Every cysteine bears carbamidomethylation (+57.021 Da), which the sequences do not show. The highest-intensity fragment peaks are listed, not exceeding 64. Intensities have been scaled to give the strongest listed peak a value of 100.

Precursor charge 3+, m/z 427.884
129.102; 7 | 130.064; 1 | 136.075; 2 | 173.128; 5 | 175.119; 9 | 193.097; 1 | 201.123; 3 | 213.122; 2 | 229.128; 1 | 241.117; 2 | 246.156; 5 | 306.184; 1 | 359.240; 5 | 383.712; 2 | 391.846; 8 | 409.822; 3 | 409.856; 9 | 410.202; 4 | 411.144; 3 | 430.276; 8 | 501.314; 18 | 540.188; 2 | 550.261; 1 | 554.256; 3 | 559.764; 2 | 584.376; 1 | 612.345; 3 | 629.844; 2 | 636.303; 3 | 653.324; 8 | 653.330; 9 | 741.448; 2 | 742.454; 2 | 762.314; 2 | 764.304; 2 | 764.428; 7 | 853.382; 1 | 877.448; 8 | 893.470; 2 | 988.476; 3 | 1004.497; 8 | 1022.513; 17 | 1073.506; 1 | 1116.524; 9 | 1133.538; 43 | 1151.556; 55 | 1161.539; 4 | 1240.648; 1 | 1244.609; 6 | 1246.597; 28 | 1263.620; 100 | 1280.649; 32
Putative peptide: KEEELQAALAR and an aluminium ion in place of three protons (+23.958 Da), position not fixed by the fragments
Conf.: 0.40
Explained peaks:
129.102; 7 (unassigned) | 130.064; 1 (unassigned) | 136.075; 2 (unassigned) | 173.128; 5 (unassigned) | 175.119; 9 (y1) | 193.097; 1 (unassigned) | 201.123; 3 (unassigned) | 213.122; 2 (unassigned) | 229.128; 1 (y2-NH3) | 241.117; 2 (unassigned) | 246.156; 5 (y2) | 306.184; 1 (unassigned) | 359.240; 5 (y3) | 383.712; 2 (unassigned) | 391.846; 8 (unassigned) | 409.822; 3 (unassigned) | 409.856; 9 (unassigned) | 410.202; 4 (unassigned) | 411.144; 3 (b3) | 430.276; 8 (y4) | 501.314; 18 (y5) | 540.188; 2 (b4) | 550.261; 1 (unassigned) | 554.256; 3 (unassigned) | 559.764; 2 (unassigned) | 584.376; 1 (unassigned) | 612.345; 3 (y6-NH3) | 629.844; 2 (unassigned) | 636.303; 3 (unassigned) | 653.324; 8 (unassigned) | 653.330; 9 (unassigned) | 741.448; 2 (unassigned) | 742.454; 2 (y7) | 762.314; 2 (unassigned) | 764.304; 2 (b6-NH3) | 764.428; 7 (unassigned) | 853.382; 1 (unassigned) | 877.448; 8 (unassigned) | 893.470; 2 (unassigned) | 988.476; 3 (unassigned) | 1004.497; 8 (unassigned) | 1022.513; 17 (unassigned) | 1073.506; 1 (unassigned) | 1116.524; 9 (unassigned) | 1133.538; 43 (unassigned) | 1151.556; 55 (unassigned) | 1161.539; 4 (unassigned) | 1240.648; 1 (unassigned) | 1244.609; 6 (unassigned) | 1246.597; 28 (unassigned) | 1263.620; 100 (unassigned) | 1280.649; 32 (unassigned)

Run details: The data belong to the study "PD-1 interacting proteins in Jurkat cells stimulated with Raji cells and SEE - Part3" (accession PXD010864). organism=Homo sapiens. The sample: strain: Jurkat T cells with Raji B cells; material: cell lysate; extract: Strep-Tactin affinity purification of PD-1 complexes. Enzyme: trypsin. Spectra from Orbitrap Fusion Lumos. The software merged each recognised isotope cluster into one peak at charge 1.